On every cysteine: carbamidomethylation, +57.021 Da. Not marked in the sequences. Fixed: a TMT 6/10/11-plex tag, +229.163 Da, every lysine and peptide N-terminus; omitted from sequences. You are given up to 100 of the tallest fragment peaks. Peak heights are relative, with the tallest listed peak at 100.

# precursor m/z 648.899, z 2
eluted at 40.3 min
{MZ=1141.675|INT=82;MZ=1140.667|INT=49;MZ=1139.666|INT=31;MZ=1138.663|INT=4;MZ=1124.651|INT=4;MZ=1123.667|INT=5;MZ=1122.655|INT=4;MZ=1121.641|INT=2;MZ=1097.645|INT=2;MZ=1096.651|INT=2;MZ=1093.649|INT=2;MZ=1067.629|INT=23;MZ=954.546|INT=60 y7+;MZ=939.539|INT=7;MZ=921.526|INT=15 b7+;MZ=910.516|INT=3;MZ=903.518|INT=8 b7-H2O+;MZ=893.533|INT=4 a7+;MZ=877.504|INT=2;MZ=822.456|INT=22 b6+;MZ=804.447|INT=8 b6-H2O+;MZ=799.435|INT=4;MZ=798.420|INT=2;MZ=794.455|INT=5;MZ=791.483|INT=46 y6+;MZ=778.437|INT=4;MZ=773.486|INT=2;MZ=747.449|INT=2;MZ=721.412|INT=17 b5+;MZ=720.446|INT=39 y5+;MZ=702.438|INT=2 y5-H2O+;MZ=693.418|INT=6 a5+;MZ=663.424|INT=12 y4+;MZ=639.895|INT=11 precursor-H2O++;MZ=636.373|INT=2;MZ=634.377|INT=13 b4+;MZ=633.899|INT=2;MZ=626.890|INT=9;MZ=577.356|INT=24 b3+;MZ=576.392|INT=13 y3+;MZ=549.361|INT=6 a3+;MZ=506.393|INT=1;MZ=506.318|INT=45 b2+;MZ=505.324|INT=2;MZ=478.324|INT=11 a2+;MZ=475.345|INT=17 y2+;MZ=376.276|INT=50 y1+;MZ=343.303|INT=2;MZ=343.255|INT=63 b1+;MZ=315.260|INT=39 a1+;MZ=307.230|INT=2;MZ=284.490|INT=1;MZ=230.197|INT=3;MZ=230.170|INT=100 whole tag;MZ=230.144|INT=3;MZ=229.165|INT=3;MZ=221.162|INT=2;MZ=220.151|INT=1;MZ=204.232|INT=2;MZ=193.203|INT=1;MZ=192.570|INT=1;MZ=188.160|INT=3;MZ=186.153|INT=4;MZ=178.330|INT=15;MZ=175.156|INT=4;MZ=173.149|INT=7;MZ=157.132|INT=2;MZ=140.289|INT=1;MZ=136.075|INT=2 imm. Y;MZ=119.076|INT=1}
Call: LYAGSTVK 0.99
Modified residues: only the fixed ones
Monoisotopic mass: 1295.7855 Da
Bond coverage: 7 of 7
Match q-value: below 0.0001
Protein: Thioredoxin reductase 1, cytoplasmic (TXNRD1, Q16881)
Location: 507-514
Taxon: Homo sapiens
Neutral mass: 1295.783 Da
Residues the ladder does not order: none

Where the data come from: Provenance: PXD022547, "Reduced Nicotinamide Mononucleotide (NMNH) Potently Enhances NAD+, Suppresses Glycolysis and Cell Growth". Organism: Homo sapiens. Recorded for this sample: material: cultured cells. Cleavage enzyme: trypsin. Mass spectrometer: Orbitrap Fusion Lumos. Fragmentation method: HCD.